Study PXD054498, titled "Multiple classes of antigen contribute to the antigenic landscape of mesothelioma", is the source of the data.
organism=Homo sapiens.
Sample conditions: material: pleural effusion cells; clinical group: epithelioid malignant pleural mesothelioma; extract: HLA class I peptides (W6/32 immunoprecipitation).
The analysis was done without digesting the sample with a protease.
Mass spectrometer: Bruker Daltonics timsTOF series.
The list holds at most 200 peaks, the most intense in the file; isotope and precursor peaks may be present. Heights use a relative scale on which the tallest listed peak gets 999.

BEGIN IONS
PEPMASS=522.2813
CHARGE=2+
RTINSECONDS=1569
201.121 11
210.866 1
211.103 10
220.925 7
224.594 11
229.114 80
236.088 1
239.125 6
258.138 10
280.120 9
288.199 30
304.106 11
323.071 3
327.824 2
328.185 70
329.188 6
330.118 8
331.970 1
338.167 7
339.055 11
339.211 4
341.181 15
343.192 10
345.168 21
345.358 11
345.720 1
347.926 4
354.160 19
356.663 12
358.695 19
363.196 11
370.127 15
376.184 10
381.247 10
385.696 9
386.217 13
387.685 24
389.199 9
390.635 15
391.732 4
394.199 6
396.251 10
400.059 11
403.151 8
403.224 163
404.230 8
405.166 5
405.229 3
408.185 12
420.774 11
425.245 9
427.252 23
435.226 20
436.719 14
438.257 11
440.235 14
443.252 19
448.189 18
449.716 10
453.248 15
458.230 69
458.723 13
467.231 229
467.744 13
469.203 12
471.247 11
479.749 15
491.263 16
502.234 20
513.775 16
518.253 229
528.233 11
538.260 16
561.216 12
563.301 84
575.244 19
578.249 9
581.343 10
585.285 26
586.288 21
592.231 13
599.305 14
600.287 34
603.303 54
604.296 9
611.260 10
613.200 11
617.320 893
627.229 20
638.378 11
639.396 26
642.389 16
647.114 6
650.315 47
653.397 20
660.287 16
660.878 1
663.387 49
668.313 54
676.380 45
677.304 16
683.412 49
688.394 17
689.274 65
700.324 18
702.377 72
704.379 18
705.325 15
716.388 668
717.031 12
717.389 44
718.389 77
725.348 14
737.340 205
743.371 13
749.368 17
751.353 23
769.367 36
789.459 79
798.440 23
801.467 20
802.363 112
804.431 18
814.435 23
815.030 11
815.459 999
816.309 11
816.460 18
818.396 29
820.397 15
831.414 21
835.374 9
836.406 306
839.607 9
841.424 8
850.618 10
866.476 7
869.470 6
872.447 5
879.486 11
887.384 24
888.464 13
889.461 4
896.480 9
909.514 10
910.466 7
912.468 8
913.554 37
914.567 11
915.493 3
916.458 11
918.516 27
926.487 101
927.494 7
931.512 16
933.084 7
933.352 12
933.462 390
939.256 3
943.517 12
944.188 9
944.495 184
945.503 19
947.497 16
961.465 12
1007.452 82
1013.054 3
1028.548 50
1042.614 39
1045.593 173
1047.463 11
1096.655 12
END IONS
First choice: VEVVVDDRL
Match confidence: secure, 99%
Mods: none
Monoisotopic mass: 1042.5659 Da
Mass error: -17.1 ppm
Bonds covered: 8 of 8
Species: Homo sapiens
Precursor neutral mass: 1042.548 Da
Labelled peaks: 201.121 is a2 | 211.103 is b2-H2O | 229.114 is b2 | 288.199 is y2 | 328.185 is b3 | 329.188 is b3 13C | 358.695 is y6++ | 403.224 is y3 | 404.230 is y3 13C | 405.229 is y3 13C2 | 427.252 is b4 | 513.775 is p-NH3++ | 518.253 is y4 | 599.305 is y5-H2O | 600.287 is y5-NH3 | 617.320 is y5 | 716.388 is y6 | 717.389 is y6 13C | 798.440 is y7-NH3 | 815.459 is y7 | 816.460 is y7 13C | 912.468 is b8 | 926.487 is y8-H2O | 927.494 is y8-H2O 13C | 944.495 is y8 | 945.503 is y8 13C